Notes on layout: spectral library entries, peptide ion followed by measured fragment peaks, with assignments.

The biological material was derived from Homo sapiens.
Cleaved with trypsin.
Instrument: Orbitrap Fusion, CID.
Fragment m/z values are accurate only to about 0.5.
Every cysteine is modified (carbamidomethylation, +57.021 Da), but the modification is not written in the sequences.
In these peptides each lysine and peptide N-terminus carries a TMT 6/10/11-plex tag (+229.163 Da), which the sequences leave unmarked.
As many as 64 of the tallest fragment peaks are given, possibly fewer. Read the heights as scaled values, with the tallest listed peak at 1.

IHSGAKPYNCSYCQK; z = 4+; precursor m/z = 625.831
* 332.8 0.056
* 376.3 0.133 y1
* 381.4 0.050
* 414.4 0.061
* 503.3 0.046
* 504.4 0.182 y2
* 522.6 0.050
* 527.0 0.145 b6^2+
* 528.1 0.051
* 529.9 0.091 b10^3+
* 544.1 0.059
* 545.0 0.055
* 550.0 0.053
* 552.7 0.129
* 558.8 0.169
* 560.4 0.177
* 561.4 0.060
* 573.6 0.132
* 577.3 0.062
* 581.2 0.073
* 583.6 0.047
* 587.4 0.119
* 591.4 0.088
* 594.9 0.062 y7^2+
* 598.9 0.148
* 599.9 0.082
* 603.7 0.157
* 604.4 0.205
* 605.2 0.049
* 607.0 0.363
* 607.8 0.117
* 608.7 0.092
* 609.5 0.096
* 610.3 0.216
* 611.2 0.269
* 612.2 0.046
* 613.2 0.251 b12^3+
* 614.0 0.423
* 614.9 0.147
* 615.6 0.060
* 617.4 0.786
* 618.2 1.000
* 636.4 0.064
* 641.9 0.076
* 657.0 0.049 b8^2+
* 657.7 0.087
* 659.5 0.045
* 664.4 0.220 y3
* 665.4 0.056 y3 M+1
* 666.4 0.275
* 667.1 0.133
* 679.0 0.052
* 709.3 0.235 b14^3+
* 714.1 0.055
* 725.1 0.061 y9^2+
* 746.4 0.060
* 775.9 0.044
* 780.3 0.108
* 781.2 0.118
* 786.0 0.048
* 827.5 0.074 y4
* 828.6 0.080 b11-H2O^2+
* 837.6 0.072 b11^2+
* 919.1 0.155 b12^2+
How sure: near certain

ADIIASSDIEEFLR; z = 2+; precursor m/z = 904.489
* 376.2 0.122
* 416.2 0.422 b2
* 529.5 0.187 b3
* 642.5 0.283 b4
* 643.5 0.117 b4 M+1
* 654.8 0.135
* 704.4 0.575
* 713.5 0.189 b5
* 784.4 0.190
* 788.2 0.137
* 800.5 0.155 b6
* 806.4 0.594 y6
* 807.6 0.122 y6 M+1
* 832.4 0.118
* 833.6 0.172
* 838.0 0.156
* 839.0 0.126
* 858.6 0.233
* 859.6 1.000
* 860.5 0.168
* 864.5 0.121
* 868.2 0.123
* 869.6 0.213 b7-H2O
* 871.5 0.367
* 872.6 0.251
* 874.5 0.163
* 875.2 0.136
* 876.2 0.121
* 881.9 0.209
* 883.7 0.245
* 884.5 0.119
* 886.6 0.295
* 887.7 0.343 b7
* 889.1 0.127
* 890.8 0.270
* 892.6 0.178
* 895.4 0.366 parent-H2O^2+
* 924.9 0.176
* 931.5 0.164
* 935.7 0.136
* 936.6 0.142
* 937.6 0.202
* 945.4 0.124
* 981.5 0.156
* 1002.5 0.436 b8
* 1003.7 0.113 b8 M+1
* 1006.1 0.130
* 1008.4 0.165 y8
* 1025.0 0.592
* 1055.6 0.134
* 1060.4 0.131
* 1068.6 0.130
* 1095.4 0.279 y9
* 1102.6 0.134
* 1134.0 0.122
* 1148.3 0.146
* 1166.6 0.424 y10
* 1167.7 0.157 y10 M+1
* 1222.4 0.144
* 1244.7 0.193 b10
* 1279.7 0.270 y11
* 1392.7 0.433 y12
* 1508.8 0.114
* 1650.9 0.142
How sure: near certain

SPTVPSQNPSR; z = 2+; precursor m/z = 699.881
* 230.2 0.133
* 289.2 0.122 a1
* 317.2 0.402 b1
* 318.3 0.029
* 342.2 0.034 y3-NH3
* 359.2 0.035 y3
* 456.2 0.050 y4-NH3
* 473.3 0.035 y4
* 515.4 0.088 b3
* 542.0 0.046 y10^2+
* 543.1 0.027
* 565.0 0.038
* 569.8 0.049
* 570.5 0.062
* 586.4 0.159 a4
* 596.4 0.077 b4-H2O
* 601.3 0.036 y5
* 614.4 0.432 b4
* 615.3 0.077 b4 M+1
* 622.5 0.027
* 645.1 0.078
* 650.5 0.028
* 668.2 0.048
* 670.2 0.032
* 675.6 0.043
* 678.2 0.225
* 679.0 0.081
* 681.3 0.052
* 682.1 0.063
* 683.2 0.039
* 685.1 0.132
* 691.1 0.418 parent-H2O^2+
* 691.9 0.032
* 692.6 0.031
* 768.2 0.035
* 769.5 0.032
* 785.4 0.705 y7
* 786.4 0.246 y7 M+1
* 811.4 0.033
* 834.7 0.027
* 865.3 0.033
* 884.5 0.075 y8
* 885.4 0.031 y8 M+1
* 926.6 0.068 b7
* 927.6 0.122
* 928.4 0.027
* 1022.4 0.034
* 1038.6 0.029
* 1040.6 0.182 b8
* 1041.7 0.068 b8 M+1
* 1082.6 1.000 y10
* 1083.6 0.430 y10 M+1
* 1169.5 0.093
* 1170.6 0.099
* 1206.7 0.050 b10-H2O
* 1223.7 0.028
* 1224.6 0.039 b10
* 1239.6 0.042
* 1240.7 0.143
* 1241.7 0.159
* 1242.7 0.278
* 1243.6 0.155
* 1244.7 0.056
* 1245.8 0.047
How sure: near certain

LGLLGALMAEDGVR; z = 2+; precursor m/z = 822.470
* 331.3 0.678 y3
* 343.3 0.183 b1
* 376.4 0.181
* 400.4 0.233 b2
* 433.4 0.206
* 446.3 0.132 y4
* 472.4 0.128
* 485.5 0.152 a3
* 513.5 0.408 b3
* 539.5 0.214
* 543.4 0.121
* 603.5 0.212
* 626.6 0.361 b4
* 656.5 0.216
* 674.6 0.161
* 683.6 0.198 b5
* 745.6 0.246
* 746.6 0.123
* 754.7 0.333 b6
* 769.6 0.204
* 770.6 0.099
* 777.5 0.193 y7
* 813.8 0.156 parent-H2O^2+
* 850.8 0.154
* 867.7 0.367 b7
* 868.7 0.115 b7 M+1
* 874.7 0.182
* 875.7 0.112
* 890.5 0.205 y8
* 898.7 0.221
* 899.7 0.152
* 907.0 0.132
* 907.7 0.251
* 961.5 0.143 y9
* 963.9 0.449
* 964.8 0.138
* 969.6 0.185
* 970.7 0.152
* 987.7 0.149
* 988.7 0.098
* 998.7 0.264 b8
* 1018.6 0.683 y10
* 1019.6 0.247 y10 M+1
* 1040.7 0.166
* 1041.7 0.109
* 1045.8 0.148
* 1069.8 0.179 b9
* 1097.7 0.097
* 1131.7 0.415 y11
* 1132.7 0.139 y11 M+1
* 1171.8 0.098
* 1188.7 0.146
* 1198.8 0.233 b10
* 1199.8 0.109 b10 M+1
* 1301.8 0.459 y13
* 1302.8 0.187 y13 M+1
* 1313.8 1.000 b11
* 1314.8 0.448 b11 M+1
* 1414.9 0.103
* 1485.9 0.160
* 1486.9 0.299
* 1487.9 0.251
* 1488.9 0.151
* 1489.9 0.112
How sure: near certain

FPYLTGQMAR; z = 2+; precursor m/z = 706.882
* 230.1 0.214
* 349.3 0.148 a1
* 376.3 0.080
* 377.3 0.304 y3 or b1
* 378.1 0.049
* 404.3 0.044
* 446.0 0.059
* 489.3 0.081
* 506.4 0.047
* 519.0 0.041
* 522.5 0.067
* 523.1 0.064
* 523.8 0.038
* 539.3 0.040
* 567.3 0.091
* 572.4 0.121
* 628.7 0.103
* 629.6 0.081
* 636.5 0.106
* 637.4 0.112 b3
* 643.8 0.038
* 662.2 0.044
* 663.4 0.062 y6
* 676.5 0.046
* 682.0 0.045
* 685.2 0.179
* 686.1 0.146
* 689.2 0.082
* 690.8 0.057
* 691.7 0.078
* 693.9 0.091
* 695.0 0.068
* 697.1 0.036
* 698.2 0.177 parent-H2O^2+
* 720.5 0.040
* 748.4 0.043
* 749.6 0.045
* 750.5 0.123 b4
* 751.5 0.047 b4 M+1
* 776.5 0.053 y7
* 806.6 0.050
* 846.7 0.153
* 847.6 0.092
* 851.5 0.039 b5
* 872.1 0.073
* 890.7 0.045 b6-H2O
* 908.5 0.042 b6
* 922.8 0.046
* 924.6 0.037
* 925.7 0.058
* 939.5 0.052 y8
* 1009.8 0.038
* 1036.6 1.000 y9
* 1037.6 0.518 y9 M+1
* 1038.7 0.047
* 1183.6 0.070
* 1184.7 0.056
* 1238.7 0.041 b9
* 1254.8 0.056
* 1255.8 0.130
* 1256.7 0.160
* 1257.8 0.057
* 1258.7 0.069
* 1259.7 0.064
How sure: near certain

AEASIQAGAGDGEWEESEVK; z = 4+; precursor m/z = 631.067
* 342.2 0.115
* 346.2 0.044 y4^2+
* 351.3 0.140
* 376.3 0.697 y1
* 377.3 0.097 y1 M+1
* 415.4 0.156 b6^2+
* 441.9 0.047
* 450.7 0.443 b7^2+
* 451.4 0.119
* 475.4 0.741 y2
* 476.3 0.135 y2 M+1
* 479.4 0.533 b8^2+
* 514.9 1.000 b9^2+
* 515.9 0.100
* 543.4 0.349 b10^2+
* 558.9 0.086
* 570.3 0.062 b4-H2O
* 588.4 0.103 b4
* 600.9 0.103 b11^2+
* 601.7 0.052
* 604.6 0.109 y3
* 611.0 0.150
* 622.4 0.058
* 640.0 0.045
* 661.5 0.075 y9^2+
* 671.1 0.212
* 677.1 0.266
* 677.8 0.074
* 683.2 0.338
* 691.4 0.068 y4
* 694.0 0.055 b13^2+
* 701.4 0.203 b5
* 702.5 0.061 b5 M+1
* 710.2 0.138
* 716.2 0.450
* 719.0 0.126 y10^2+
* 738.2 0.045
* 739.1 0.059
* 747.3 0.589 y11^2+
* 748.1 0.285
* 749.0 0.089
* 783.0 0.154 y12^2+
* 786.9 0.057 b14^2+
* 802.6 0.087
* 803.4 0.042
* 811.5 0.659 y13^2+
* 812.6 0.127
* 829.4 0.177 b6
* 830.5 0.052 b6 M+1
* 847.1 0.297 y14^2+
* 848.1 0.046
* 851.3 0.053
* 900.5 0.069 b7
* 901.7 0.044
* 911.2 0.085 y15^2+
* 916.0 0.170 b16^2+
* 946.4 0.070
* 950.6 0.044 b17-H2O^2+
* 1001.4 0.048
* 1015.1 0.074 b18-H2O^2+
* 1023.8 0.064
* 1028.7 0.056 b9
* 1061.5 0.045
* 1118.5 0.099
How sure: near certain